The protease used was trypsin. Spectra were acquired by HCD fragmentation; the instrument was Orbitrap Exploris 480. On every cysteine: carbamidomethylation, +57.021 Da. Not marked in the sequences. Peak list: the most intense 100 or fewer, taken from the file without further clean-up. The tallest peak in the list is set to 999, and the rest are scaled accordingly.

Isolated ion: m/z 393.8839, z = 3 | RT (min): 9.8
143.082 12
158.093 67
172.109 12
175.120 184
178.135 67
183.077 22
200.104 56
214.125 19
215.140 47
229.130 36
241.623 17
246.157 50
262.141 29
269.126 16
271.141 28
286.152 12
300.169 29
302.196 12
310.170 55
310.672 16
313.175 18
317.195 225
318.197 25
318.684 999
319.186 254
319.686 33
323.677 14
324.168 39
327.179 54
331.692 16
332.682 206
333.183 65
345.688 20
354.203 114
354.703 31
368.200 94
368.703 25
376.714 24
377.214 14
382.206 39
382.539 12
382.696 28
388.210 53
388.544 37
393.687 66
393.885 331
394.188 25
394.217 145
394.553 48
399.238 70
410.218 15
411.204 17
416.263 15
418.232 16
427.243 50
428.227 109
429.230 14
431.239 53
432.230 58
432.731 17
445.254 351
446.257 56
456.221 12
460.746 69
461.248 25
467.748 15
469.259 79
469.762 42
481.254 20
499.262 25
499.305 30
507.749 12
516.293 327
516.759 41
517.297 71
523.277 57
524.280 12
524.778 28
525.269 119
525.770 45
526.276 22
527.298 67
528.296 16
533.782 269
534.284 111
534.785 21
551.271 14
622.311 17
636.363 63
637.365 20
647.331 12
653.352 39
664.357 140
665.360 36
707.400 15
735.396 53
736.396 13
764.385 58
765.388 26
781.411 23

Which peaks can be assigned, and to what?
y1 175.120; y2 246.157; y3 317.195; y4 445.254; y5 516.293; y6 653.352; y6++ 327.179; y7 781.411; y8++ 469.259; y8+++ 313.175; y9++ 533.782; b3 399.238; b4 527.298; b5 664.357; b5++ 332.682; b6 735.396; b6++ 368.200; b7++ 432.230; b8++ 467.748; y1-NH3 158.093; y2-NH3 229.130; y3-NH3 300.169; y4-H2O 427.243; y4-NH3 428.227; y5-NH3 499.262; y7-NH3 764.385; y7-NH3++ 382.696; y8-NH3++ 460.746; y9-H2O++ 524.778; y9-NH3++ 525.269; b5-NH3 647.331; b5-H2O++ 323.677; b5-NH3++ 324.168; a2 215.140; a4 499.305; a5 636.363; a6 707.400; precursor-NH3+++ 388.210; precursor+++ 393.885; int. AA 143.082; int. AQ-CO 172.109; int. AQ 200.104; int. AQA 271.141; int. ER 286.152; int. ERQH 551.271; y3 isotope 318.197; b5++ isotope 333.183; b6++ isotope 368.703; precursor-NH3+++ isotope 388.544; precursor+++ isotope 394.217; precursor+++ 2nd isotope 394.553; y4-NH3 isotope 429.230; b7++ isotope 432.731; y4 isotope 446.257; y8-NH3++ isotope 461.248; y8++ isotope 469.762; y5 isotope 517.297; y9-NH3++ isotope 525.770; y9-NH3++ 2nd isotope 526.276; y9++ isotope 534.284; y9++ 2nd isotope 534.785; a5 isotope 637.365; b5 isotope 665.360; b6 isotope 736.396; y7-NH3 isotope 765.388

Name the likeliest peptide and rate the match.
1. LERQHAQAAR (prob. 99%)